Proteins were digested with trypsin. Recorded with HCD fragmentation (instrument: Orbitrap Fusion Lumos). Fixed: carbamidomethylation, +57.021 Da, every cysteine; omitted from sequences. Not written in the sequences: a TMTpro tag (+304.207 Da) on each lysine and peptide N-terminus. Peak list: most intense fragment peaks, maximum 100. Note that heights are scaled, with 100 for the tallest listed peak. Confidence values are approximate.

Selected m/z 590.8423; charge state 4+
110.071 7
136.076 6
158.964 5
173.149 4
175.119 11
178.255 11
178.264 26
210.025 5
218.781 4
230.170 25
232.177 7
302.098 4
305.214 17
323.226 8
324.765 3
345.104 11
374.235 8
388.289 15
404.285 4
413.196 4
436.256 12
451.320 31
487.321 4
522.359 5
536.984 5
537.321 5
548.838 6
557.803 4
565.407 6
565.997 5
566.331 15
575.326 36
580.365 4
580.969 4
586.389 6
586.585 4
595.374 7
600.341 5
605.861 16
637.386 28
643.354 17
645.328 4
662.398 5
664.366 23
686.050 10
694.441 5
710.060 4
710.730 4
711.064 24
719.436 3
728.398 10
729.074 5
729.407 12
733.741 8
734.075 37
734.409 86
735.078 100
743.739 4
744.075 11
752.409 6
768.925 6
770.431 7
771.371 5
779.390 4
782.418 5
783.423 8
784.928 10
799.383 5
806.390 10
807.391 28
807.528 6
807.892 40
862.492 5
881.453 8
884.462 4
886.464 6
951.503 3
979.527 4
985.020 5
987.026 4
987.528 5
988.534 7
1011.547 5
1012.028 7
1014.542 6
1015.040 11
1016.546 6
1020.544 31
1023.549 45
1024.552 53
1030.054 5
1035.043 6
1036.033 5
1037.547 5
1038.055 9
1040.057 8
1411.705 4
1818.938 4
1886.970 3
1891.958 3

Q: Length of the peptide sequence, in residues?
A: Residue count: 12.

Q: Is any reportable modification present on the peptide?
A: Modifications to report: none.

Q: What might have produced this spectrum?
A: MIDKNLREDGEK 99%

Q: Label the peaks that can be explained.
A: y1 = 451.320; y2 = 580.365; y3 = 637.386; y4 = 752.409; y5 = 881.453; y6 = 1037.547; y9+++ = 566.331; b1 = 436.256; b3 = 664.366; b4++ = 548.838; b5++ = 605.861; b6++ = 662.398; b8+++ = 536.984; b9++ = 862.492; b9+++ = 575.326; y4-H2O = 734.409; precursor-NH3++++ = 586.585; internal EDG = 302.098; tag ion = 305.214; b8+++ 13C = 537.321

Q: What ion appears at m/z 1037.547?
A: For m/z 1037.547, the assignment is y6: the last 6 residues (REDGEK), charge 1+.

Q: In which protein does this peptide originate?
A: Guanine nucleotide-binding protein G(i) subunit alpha-2 (Gnai2, P08752), residues 18 to 29.

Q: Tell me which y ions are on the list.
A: y1, y2, y3, y4, y5, y6 and y9.

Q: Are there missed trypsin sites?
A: 2; cleavage was missed after K4 and R7.